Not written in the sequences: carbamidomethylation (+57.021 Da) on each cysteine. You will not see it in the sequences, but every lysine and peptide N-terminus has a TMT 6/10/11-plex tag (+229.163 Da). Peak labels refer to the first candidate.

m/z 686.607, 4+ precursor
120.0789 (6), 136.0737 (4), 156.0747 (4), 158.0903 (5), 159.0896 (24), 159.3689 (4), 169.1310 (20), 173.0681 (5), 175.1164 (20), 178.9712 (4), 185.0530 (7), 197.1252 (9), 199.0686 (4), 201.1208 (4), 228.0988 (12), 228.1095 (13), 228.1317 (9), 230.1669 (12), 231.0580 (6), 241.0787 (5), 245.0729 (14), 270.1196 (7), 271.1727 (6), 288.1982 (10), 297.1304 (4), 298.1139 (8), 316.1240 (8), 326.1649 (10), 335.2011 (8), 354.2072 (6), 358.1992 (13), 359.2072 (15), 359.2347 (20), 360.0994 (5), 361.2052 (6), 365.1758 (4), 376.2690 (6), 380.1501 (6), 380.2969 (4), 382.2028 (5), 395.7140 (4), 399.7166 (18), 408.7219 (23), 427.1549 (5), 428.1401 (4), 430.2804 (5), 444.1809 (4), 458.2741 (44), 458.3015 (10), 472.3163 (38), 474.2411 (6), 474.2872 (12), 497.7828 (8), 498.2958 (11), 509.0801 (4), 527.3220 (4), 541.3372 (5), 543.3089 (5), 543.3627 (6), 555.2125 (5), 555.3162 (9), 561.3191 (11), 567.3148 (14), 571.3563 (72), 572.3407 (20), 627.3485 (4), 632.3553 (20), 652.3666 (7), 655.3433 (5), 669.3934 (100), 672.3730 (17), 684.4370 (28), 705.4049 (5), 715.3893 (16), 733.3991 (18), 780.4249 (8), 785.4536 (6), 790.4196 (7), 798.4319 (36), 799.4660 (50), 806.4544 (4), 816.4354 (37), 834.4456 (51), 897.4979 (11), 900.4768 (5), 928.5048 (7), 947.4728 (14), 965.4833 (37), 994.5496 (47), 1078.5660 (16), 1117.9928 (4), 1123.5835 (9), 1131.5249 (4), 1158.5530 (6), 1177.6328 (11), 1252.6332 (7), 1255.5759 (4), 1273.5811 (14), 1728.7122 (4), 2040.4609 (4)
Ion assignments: 175.1164 is y1, 288.1982 is y2, 458.3015 is y4, 572.3407 is y5, 669.3934 is y6, 335.2011 is y6 2+, 798.4319 is y7, 399.7166 is y7 2+, 897.4979 is y8, 994.5496 is y9, 497.7828 is y9 2+, 1123.5835 is y10, 1252.6332 is y11, 361.2052 is b1, 474.2872 is b2, 561.3191 is b3, 632.3553 is b4, 733.3991 is b5, 834.4456 is b6, 965.4833 is b7, 1078.5660 is b8, 1177.6328 is b9, 158.0903 is y1-NH3, 271.1727 is y2-NH3, 555.3162 is y5-NH3, 652.3666 is y6-NH3, 780.4249 is y7-H2O, 543.3089 is b3-H2O, 715.3893 is b5-H2O, 816.4354 is b6-H2O, 947.4728 is b7-H2O, 705.4049 is a5, 806.4544 is a6, 169.1310 is int. PV-CO, 197.1252 is int. PV, 201.1208 is int. LS, 228.1317 is int. VQ, 298.1139 is int. WE-H2O, 316.1240 is int. WE, 326.1649 is int. EPV, 382.2028 is int. PNGL, 444.1809 is int. QWE, 159.0896 is immonium W, 230.1669 is whole tag
Assignment: MLSATTMIVQWEEPVEPNGLIR
Chance of being right: 99%
Elemental formula: C119[13C]4H200N29[15N]O36S2; Calculated mass: 2742.4287 Da; Matched intensity: 54%; From protein: Receptor-type tyrosine-protein phosphatase S (Ptprs, B0V2N1); Position in protein: 424-445; Protein's organism: Mus musculus; Observed mass: 2742.399 Da

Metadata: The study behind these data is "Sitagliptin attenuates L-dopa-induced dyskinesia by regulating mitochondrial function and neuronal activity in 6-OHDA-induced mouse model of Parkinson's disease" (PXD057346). Species: Mus musculus. Conditions of this sample: run type: fraction series; material: striatum; mixed conditions: vehicle + L-dopa and sitagliptin + L-dopa; fraction: fraction 09. Proteins were cut into peptides with trypsin. Acquisition details: instrument Orbitrap Exploris 240, fragmentation HCD.